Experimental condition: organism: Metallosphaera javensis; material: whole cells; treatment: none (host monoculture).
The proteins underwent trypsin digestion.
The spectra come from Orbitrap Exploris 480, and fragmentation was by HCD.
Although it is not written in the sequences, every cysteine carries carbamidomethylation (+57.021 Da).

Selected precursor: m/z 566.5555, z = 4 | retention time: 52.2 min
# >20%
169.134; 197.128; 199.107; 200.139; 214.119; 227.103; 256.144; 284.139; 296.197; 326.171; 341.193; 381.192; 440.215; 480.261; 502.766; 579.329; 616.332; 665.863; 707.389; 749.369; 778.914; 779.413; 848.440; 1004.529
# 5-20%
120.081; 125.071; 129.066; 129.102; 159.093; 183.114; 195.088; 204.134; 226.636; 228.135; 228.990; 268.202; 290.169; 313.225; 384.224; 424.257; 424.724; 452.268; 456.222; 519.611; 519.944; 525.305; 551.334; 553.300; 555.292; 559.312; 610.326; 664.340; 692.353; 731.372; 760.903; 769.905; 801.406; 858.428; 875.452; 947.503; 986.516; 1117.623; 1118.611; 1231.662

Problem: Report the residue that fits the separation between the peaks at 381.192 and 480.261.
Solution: Peak-to-peak difference 99.069; matches valine (V), residue mass 99.068.

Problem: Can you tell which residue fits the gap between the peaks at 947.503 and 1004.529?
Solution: Measured gap 57.026 versus residue mass 57.021: a match to glycine (G).

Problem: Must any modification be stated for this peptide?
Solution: No, none to report.

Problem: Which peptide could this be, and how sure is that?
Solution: PWPVVQPEVNIGVVGHVDHGK [near certain]

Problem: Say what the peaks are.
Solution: y2 = 204.13, y3 = 341.19, y4 = 456.22, y5 = 555.29, y6 = 692.35, y7 = 749.37, y8 = 848.44, y8²⁺ = 424.72, y9 = 947.50, y10 = 1004.53, y10²⁺ = 502.77, y11 = 1117.62, y11²⁺ = 559.31, y12 = 1231.66, y12²⁺ = 616.33, y13²⁺ = 665.86, y15²⁺ = 778.91, y15³⁺ = 519.61, b2 = 284.14, b3 = 381.19, b4 = 480.26, b5 = 579.33, b6 = 707.39, y1-H2O = 129.10, y10-H2O = 986.52, y15-H2O²⁺ = 769.91, a2 = 256.14, a4 = 452.27, a5 = 551.33, internal PV-CO = 169.13, internal GH = 195.09, internal PV = 197.13, internal PE-CO = 199.11, internal VQ-CO = 200.14, internal VN = 214.12, internal PE = 227.10, internal VQ = 228.14, internal PVV = 296.20, internal PEV = 326.17, internal VNIG = 384.22, internal PVVQ = 424.26, internal PEVN = 440.22, internal PEVNI = 553.30, imm(W) = 159.09, y15³⁺ isotope = 519.94, y15²⁺ isotope = 779.41

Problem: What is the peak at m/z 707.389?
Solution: The m/z 707.389 peak is b6, meaning the first 6 residues (PWPVVQ), charge 1+.

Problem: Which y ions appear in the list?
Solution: y2, y3, y4, y5, y6, y7, y8, y9, y10, y11, y12, y13 and y15.

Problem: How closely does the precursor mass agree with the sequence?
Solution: Against the calculated m/z of 566.5550, the error is +0.9 ppm.

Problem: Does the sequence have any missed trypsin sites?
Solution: None present.